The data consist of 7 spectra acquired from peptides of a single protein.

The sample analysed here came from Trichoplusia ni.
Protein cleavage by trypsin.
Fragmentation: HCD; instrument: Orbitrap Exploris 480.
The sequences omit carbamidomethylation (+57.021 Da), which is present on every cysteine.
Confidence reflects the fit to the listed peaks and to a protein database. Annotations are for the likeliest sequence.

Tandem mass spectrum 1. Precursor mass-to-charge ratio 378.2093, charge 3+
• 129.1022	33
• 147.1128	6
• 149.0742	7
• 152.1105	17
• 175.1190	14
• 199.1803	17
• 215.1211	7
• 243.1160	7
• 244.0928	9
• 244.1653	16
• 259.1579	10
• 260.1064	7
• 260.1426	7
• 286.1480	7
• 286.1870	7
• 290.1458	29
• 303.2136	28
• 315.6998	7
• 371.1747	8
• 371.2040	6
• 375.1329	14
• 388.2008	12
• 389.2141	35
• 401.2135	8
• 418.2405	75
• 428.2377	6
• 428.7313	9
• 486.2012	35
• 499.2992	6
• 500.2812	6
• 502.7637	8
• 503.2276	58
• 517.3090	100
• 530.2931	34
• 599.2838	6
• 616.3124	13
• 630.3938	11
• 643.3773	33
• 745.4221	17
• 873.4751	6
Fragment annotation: 147.11 y1 +K; 303.21 y2 +R; 152.11 y2^2+; 418.24 y3 +D; 517.31 y4 +V; 259.16 y4^2+; 630.39 y5 +I; 315.70 y5^2+; 745.42 y6 +D; 873.48 y7 +Q; 502.76 y8^2+ +M; 260.14 b2 +KM; 388.20 b3 +Q; 503.23 b4 +D; 616.31 b5 +I; 129.10 y1-18; 286.19 y2-17; 401.21 y3-17; 499.30 y4-18; 500.28 y4-17; 428.24 y7-18^2+; 428.73 y7-17^2+; 243.12 b2-17; 371.17 b3-17; 486.20 b4-17; 599.28 b5-17; 244.09 internal QD; 260.11 internal MQ; 371.20 internal VDR; 375.13 internal MQD
Candidate: KMQDIVDRK
Posterior probability: 99%

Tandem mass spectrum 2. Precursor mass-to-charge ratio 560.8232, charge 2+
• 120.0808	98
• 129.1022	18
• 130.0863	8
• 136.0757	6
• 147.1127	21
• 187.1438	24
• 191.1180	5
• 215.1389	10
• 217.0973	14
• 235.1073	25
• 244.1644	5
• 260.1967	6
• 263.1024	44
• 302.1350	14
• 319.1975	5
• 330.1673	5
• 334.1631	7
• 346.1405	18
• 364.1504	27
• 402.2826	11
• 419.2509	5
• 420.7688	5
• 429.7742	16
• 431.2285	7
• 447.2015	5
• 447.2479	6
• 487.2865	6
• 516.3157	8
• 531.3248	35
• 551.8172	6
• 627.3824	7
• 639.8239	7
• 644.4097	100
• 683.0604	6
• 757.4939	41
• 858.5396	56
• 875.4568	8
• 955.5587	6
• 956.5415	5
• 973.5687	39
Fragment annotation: 147.11 y1 +K; 402.28 y3 +RV; 531.32 y4 +E; 644.41 y5 +L; 757.49 y6 +L; 858.54 y7 +T; 429.77 y7^2+; 973.57 y8 +D; 487.29 y8^2+; 263.10 b2 +FD; 364.15 b3 +T; 875.46 b7; 129.10 y1-18; 130.09 y1-17; 627.38 y5-17; 420.77 y7-18^2+; 955.56 y8-18; 956.54 y8-17; 346.14 b3-18; 235.11 a2; 551.82 precursor-18^2+; 187.14 internal TL-28; 215.14 internal TL; 330.17 internal DTL; 120.08 imm(F)
Candidate: FDTLLERVK
Posterior probability: 99%

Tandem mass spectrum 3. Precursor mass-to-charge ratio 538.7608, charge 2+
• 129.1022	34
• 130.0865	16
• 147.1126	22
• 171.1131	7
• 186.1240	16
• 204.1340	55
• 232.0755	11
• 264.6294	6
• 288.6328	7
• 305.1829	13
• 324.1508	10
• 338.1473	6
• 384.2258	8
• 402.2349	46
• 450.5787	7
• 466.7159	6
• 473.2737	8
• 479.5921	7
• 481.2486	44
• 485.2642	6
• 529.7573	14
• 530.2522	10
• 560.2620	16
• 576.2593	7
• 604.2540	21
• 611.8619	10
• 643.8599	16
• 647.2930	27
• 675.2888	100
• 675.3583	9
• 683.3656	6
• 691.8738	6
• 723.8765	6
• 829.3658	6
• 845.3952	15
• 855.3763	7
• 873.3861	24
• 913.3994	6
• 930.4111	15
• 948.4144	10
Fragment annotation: 147.11 y1 +K; 204.13 y2 +G; 305.18 y3 +T; 402.23 y4 +P; 473.27 y5 +A; 481.25 y9^2+; 604.25 b5; 675.29 b6 +A; 338.15 b6^2+; 873.39 b8 +PT; 930.41 b9 +G; 129.10 y1-18; 130.09 y1-17; 186.12 y2-18; 384.23 y4-18; 855.38 b8-18; 576.26 a5; 647.29 a6; 845.40 a8; 529.76 precursor-18^2+; 530.25 precursor-17^2+
Candidate: DSRNMAPTGK
Posterior probability: 99%

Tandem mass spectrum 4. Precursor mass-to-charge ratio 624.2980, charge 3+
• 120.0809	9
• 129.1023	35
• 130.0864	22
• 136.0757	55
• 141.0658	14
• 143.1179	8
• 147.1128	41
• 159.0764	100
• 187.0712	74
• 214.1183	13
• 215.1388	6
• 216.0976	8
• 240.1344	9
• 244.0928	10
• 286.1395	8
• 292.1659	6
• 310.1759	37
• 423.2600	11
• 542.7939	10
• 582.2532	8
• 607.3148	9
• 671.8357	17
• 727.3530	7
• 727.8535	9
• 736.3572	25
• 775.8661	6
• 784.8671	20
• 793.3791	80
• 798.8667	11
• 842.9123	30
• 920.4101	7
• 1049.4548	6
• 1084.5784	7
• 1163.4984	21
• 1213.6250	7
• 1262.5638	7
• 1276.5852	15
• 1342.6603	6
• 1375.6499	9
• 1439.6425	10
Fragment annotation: 147.11 y1 +K; 310.18 y2 +Y; 423.26 y3 +L; 1084.58 y8; 542.79 y8^2+; 1213.63 y9 +E; 607.31 y9^2+; 1342.66 y10 +E; 671.84 y10^2+; 736.36 y11^2+ +E; 793.38 y12^2+ +N; 842.91 y13^2+ +V; 187.07 b2 +DA; 286.14 b3 +V; 129.10 y1-18; 130.09 y1-17; 292.17 y2-18; 727.35 y11-18^2+; 784.87 y12-17^2+; 159.08 a2; 214.12 internal VN; 216.10 internal NE-28; 244.09 internal NE; 120.08 imm(F); 136.08 imm(Y); 727.85 y11-18^2+ isotope
Candidate: DAVNEEEFRTQELYK
Posterior probability: 99%

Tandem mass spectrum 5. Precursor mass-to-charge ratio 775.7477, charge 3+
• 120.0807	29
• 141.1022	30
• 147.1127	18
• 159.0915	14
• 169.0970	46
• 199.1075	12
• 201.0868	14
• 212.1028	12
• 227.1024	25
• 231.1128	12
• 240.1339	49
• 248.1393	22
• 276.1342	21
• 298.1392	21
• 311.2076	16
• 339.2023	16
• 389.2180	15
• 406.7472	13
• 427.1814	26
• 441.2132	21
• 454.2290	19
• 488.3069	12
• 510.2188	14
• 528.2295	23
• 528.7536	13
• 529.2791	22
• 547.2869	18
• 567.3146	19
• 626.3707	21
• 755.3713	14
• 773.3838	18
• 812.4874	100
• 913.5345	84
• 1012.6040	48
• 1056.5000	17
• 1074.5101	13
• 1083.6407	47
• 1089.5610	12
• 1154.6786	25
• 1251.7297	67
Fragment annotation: 147.11 y1 +K; 488.31 y4 +ELV; 812.49 y7 +PNI; 406.75 y7^2+; 913.53 y8 +T; 1012.60 y9 +V; 1083.64 y10 +A; 1154.68 y11 +A; 1251.73 y12 +P; 626.37 y12^2+; 276.13 b2 +QF; 389.22 b3 +I; 547.29 b5 +SA; 773.38 b7 +PE; 1074.51 b10 +AET; 529.28 b5-18; 755.37 b7-18; 1056.50 b10-18; 248.14 a2; 141.10 internal AP-28; 169.10 internal AP; 199.11 internal TP; 201.09 internal EA; 212.10 internal PN; 227.10 internal PE; 240.13 internal PAA; 298.14 internal APE; 339.20 internal PAAV; 427.18 internal PEAE; 454.23 internal PNIE; 528.23 internal PEAET; 567.31 internal PNIEL; 120.08 imm(F)
Candidate: QFISAPEAETPAAVTPNIELVK
Posterior probability: 99%

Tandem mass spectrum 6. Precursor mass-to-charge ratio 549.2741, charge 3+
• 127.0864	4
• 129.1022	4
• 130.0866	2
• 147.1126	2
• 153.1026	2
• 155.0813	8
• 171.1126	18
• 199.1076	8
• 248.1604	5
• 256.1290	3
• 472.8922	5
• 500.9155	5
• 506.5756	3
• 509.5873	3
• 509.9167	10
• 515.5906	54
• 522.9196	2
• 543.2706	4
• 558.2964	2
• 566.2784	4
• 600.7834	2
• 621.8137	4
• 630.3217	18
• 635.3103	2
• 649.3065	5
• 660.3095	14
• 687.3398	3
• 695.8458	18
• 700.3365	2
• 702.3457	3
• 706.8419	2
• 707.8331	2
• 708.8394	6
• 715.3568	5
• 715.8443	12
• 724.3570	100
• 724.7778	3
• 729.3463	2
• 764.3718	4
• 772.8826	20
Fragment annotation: 147.11 y1 +K; 248.16 y2 +T; 558.30 y9^2+; 630.32 y11^2+ +GS; 695.85 y12^2+ +M; 724.36 y13^2+ +G; 772.88 y14^2+ +P; 515.59 y14^3+; 199.11 b2 +TP; 256.13 b3 +G; 635.31 b12^2+; 129.10 y1-18; 130.09 y1-17; 621.81 y11-17^2+; 715.36 y13-18^2+; 715.84 y13-17^2+; 764.37 y14-17^2+; 171.11 a2; 543.27 precursor-18^3+; 127.09 internal PG-28; 155.08 internal PG
Candidate: TPGMGSRNNTPRETK
Posterior probability: 99%

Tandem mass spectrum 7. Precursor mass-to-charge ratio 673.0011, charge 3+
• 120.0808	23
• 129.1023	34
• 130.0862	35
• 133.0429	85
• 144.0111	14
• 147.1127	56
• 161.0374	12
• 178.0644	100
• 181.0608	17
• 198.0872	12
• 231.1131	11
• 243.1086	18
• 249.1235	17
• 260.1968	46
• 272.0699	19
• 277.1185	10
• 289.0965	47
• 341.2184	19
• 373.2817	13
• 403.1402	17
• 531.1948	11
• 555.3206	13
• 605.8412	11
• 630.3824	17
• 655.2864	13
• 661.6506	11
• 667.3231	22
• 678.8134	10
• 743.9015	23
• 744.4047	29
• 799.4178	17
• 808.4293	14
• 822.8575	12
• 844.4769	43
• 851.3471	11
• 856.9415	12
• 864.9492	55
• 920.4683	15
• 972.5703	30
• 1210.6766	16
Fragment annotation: 147.11 y1 +K; 260.20 y2 +L; 373.28 y3 +I; 630.38 y5 +EQ; 844.48 y7 +VD; 972.57 y8 +K; 555.32 y9^2+ +H; 1210.68 y10 +T; 605.84 y10^2+; 743.90 y12^2+ +FE; 864.95 y14^2+ +NQ; 289.10 b2 +CQ; 403.14 b3 +N; 531.19 b4 +Q; 822.86 b13^2+; 129.10 y1-18; 130.09 y1-17; 799.42 y13-17^2+; 920.47 y15-17^2+; 272.07 b2-17; 133.04 a1; 667.32 precursor-17^3+; 243.11 internal QN; 249.12 internal FE-28; 277.12 internal FE; 120.08 imm(F); 744.40 y12^2+ isotope
Candidate: CQNQFETHKVDEQILK
Posterior probability: 99%

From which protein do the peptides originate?
Eukaryotic translation initiation factor 4 gamma 3 isoform X1 (LOC113495640, A0A7E5VPR5).